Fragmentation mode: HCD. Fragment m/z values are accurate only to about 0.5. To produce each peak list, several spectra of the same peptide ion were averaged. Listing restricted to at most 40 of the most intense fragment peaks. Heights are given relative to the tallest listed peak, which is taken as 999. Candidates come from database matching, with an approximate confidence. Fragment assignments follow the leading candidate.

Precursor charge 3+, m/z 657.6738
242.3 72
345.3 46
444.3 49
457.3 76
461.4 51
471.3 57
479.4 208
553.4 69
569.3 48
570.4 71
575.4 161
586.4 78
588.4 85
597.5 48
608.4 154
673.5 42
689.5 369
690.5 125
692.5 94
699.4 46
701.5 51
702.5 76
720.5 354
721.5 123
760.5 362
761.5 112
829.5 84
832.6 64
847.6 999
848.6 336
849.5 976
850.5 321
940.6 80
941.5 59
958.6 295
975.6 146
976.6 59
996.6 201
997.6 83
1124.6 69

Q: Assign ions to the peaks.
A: y6++ (345.3), b4+ (444.3), y4-NH3+ (471.3), y9-H2O++ (479.4), y5+ (575.4), b10-H2O++ (597.5), y6+ (689.5), y6+ isotope (690.5), a6+ (692.5), b6-H2O+ (702.5), b6+ (720.5), b6+ isotope (721.5), y7+ (760.5), y7+ isotope (761.5), y8-H2O+ (829.5), b7-NH3+ (832.6), y8+ (847.6), y8+ isotope (848.6), b7+ (849.5), b7+ isotope (850.5), y9-NH3+ (958.6), y9+ (975.6), y9+ isotope (976.6), b8+ (996.6), b8+ isotope (997.6), b9+ (1124.6)

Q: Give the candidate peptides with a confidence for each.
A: KLDSYLEFQSANSDLLK [almost certain]

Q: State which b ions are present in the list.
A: b4, b6, b7, b8 and b9.

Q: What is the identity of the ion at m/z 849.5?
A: That's b7+ at m/z 849.5, in other words the first 7 residues (KLDSYLE), charge 1+.

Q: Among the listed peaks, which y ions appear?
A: y5, y6, y7, y8 and y9.

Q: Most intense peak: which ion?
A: Peak at m/z 847.6, assigned y8+: the last 8 residues (SANSDLLK), charge 1+.